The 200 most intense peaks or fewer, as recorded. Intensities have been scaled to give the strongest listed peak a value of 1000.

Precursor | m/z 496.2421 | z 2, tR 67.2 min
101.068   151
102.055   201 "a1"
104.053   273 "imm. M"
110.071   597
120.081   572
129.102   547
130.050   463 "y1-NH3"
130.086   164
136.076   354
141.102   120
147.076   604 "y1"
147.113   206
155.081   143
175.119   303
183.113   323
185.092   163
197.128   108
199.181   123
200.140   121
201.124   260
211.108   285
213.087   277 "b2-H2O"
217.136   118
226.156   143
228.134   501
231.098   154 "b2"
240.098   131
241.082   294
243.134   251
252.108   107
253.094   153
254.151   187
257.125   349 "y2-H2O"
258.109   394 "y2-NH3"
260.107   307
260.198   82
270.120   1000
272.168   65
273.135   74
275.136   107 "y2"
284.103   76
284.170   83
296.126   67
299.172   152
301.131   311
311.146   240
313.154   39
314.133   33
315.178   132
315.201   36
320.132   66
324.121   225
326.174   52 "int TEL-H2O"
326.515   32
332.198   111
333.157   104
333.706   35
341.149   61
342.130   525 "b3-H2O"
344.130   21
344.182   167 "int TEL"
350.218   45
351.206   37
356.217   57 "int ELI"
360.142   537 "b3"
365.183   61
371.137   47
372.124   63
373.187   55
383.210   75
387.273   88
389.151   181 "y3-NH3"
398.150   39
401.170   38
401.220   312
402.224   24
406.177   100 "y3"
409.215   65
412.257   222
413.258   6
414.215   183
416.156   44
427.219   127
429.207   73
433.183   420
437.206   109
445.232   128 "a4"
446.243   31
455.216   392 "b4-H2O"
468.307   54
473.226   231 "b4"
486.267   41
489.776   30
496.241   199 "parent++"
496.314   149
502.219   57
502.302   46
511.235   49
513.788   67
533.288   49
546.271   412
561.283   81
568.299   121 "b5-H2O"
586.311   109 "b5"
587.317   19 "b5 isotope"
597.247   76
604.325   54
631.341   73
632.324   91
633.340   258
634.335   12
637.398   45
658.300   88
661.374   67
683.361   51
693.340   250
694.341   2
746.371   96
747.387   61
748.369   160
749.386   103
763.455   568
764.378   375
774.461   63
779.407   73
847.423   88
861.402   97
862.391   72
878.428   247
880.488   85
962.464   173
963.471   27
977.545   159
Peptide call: ETELIMQQ (prob. 0.99)
Chemical formula: C41H70N10O16S
Cleavages seen: 6 of 7
Protein match: Uncharacterized protein (g.34836, A0A1B6EXP5)
Protein positions: 179-186
Measured neutral mass: 990.470 Da
Peptide ends: one end was not made by the enzyme
Residues the ladder does not order: E1-T2

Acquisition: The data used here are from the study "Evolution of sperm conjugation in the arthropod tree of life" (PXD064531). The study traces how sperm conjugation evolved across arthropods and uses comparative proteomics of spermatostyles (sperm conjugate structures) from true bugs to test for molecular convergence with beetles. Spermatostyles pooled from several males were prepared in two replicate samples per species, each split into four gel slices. Peptides were generated by digestion with trypsin. Spectra from Orbitrap Fusion Lumos.